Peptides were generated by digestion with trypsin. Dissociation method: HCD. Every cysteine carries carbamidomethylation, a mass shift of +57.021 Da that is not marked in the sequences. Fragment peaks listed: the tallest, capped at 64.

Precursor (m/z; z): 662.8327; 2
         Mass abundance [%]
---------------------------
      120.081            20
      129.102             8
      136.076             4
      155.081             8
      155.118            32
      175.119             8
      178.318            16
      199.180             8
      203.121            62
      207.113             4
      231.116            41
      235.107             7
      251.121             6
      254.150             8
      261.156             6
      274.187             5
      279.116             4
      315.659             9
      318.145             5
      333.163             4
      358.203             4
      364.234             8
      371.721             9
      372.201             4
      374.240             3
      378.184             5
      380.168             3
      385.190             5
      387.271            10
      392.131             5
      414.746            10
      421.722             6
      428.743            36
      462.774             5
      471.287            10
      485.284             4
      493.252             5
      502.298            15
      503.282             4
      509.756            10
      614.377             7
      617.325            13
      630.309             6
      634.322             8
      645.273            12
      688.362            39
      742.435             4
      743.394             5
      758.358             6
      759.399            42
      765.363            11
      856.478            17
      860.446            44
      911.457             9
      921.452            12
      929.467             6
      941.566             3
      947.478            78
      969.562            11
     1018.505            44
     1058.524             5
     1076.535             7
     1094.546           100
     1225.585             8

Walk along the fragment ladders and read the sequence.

The precursor, m/z 662.8327 with charge state 2+, has neutral mass 1323.651 Da.

In the y series, reading runs from the C-terminus and begins at water plus a proton (19.018):
y1 175.119: +156.101 = R
y2 274.187: +99.068 = V
y3 387.271: +113.084 = L/I
y4 502.298: +115.027 = D
y5 617.325: +115.027 = D
y6 688.362: +71.037 = A
y7 759.399: +71.037 = A
y8 860.446: +101.047 = T
y9 947.478: +87.032 = S
y10 1094.546: +147.068 = F
y11 1225.585: +131.039 = M
Interval from the last y ion to the full peptide (MH+): 99.07 = V

b series (read from the N-terminus; start 1.007, a proton):
b2 231.116: +230.109 = a gap that fits E + T, or M + V (order open)
b3 378.184: +147.068 = F

Peptide match VMFSTAADDIVR; calc. mass 1323.649 Da. The mass differences alone cannot distinguish L from I.

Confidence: 99%
Annotation:
y10	1094.546
y9	947.478
a2	203.121
y8	860.446
y7	759.399
b2	231.116
y6	688.362
F immonium	120.081
y4	502.298
y5	617.325
y3	387.271
y1	175.119
y11	1225.585
internal FS	235.107
y10-H2O	1076.535
y8-H2O 2+	421.722
internal MF-CO	251.121
y9-H2O	929.467
b3	378.184
y2	274.187
internal FS-CO	207.113
internal MF	279.116
Likely co-fragmented peptide: LLHIHQNIPGVMMEINK [z=3] - y2 261.156, b3 364.234, y3 374.240, y4 503.282, b5 614.377, y5 634.322, b6 742.435, y6 765.363, b7 856.478, y8 921.452, b8 969.562, y9 1018.505